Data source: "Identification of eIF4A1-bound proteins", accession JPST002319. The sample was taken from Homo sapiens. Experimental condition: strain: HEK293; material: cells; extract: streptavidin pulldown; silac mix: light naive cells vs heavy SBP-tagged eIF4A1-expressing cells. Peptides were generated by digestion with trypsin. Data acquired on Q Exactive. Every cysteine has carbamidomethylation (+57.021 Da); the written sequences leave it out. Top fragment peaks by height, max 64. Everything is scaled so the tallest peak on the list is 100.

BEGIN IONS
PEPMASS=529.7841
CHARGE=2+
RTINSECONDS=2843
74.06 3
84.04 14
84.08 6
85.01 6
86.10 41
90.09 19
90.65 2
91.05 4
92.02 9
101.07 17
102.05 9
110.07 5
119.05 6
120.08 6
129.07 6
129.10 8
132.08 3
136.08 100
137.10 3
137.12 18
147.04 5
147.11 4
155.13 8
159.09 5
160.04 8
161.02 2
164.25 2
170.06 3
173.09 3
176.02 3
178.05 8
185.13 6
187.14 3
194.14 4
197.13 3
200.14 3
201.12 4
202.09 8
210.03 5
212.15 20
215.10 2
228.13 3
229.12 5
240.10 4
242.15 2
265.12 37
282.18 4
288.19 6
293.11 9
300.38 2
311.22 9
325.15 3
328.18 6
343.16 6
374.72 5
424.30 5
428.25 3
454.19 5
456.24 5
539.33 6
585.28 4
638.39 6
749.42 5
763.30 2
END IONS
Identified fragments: 155.13 y(1) +K(+8.01) | 212.15 y(2) +G | 311.22 y(3) +V | 424.30 y(4) +L | 539.33 y(5) +D | 638.39 y(6) +V | 293.11 b(2) +YE | 137.12 y(1)-H2O | 194.14 y(2)-H2O | 749.42 y(7)-NH3 | 374.72 y(7)-H2O²⁺ | 265.12 a(2) | 200.14 int(QV-CO) | 201.12 int(DL-CO) | 215.10 int(VD) | 228.13 int(QV) | 229.12 int(DL) | 328.18 int(VDL) | 343.16 int(QVD) | 456.24 int(QVDL) | 84.04 Imm-E-H2O | 86.10 Imm-L/I | 101.07 Imm-Q | 102.05 Imm-E | 136.08 Imm-Y
Interpretation: YEQVDLVGK(+8.01) (prob. 0.99)
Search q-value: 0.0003; Organism: Homo sapiens; Precursor neutral mass: 1057.554 Da